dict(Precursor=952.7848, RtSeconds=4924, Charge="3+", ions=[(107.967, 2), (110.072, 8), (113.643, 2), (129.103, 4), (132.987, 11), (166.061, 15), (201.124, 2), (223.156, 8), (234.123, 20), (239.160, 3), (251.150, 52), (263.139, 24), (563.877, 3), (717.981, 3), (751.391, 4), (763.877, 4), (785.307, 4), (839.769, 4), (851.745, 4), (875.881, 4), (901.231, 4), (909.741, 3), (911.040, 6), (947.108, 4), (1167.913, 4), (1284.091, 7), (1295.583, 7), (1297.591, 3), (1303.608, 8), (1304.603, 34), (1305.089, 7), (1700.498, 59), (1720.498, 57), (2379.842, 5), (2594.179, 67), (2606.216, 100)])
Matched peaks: immonium H (110.072), a2 (223.156), b2 (251.150), y2 (263.139), y6 (751.391), b15^2 (875.881), parent-17^3 (947.108), b22^2 (1297.591), y22^2 (1303.608), b22 (2594.179), y22 (2606.216)
Best match: LHPEDRGQAEETEEELEIRFNAPF - 60%; else anything else - 40%

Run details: The sample was prepared from Mus musculus. Digestion protocol: none (no protease). Measured on Q Exactive.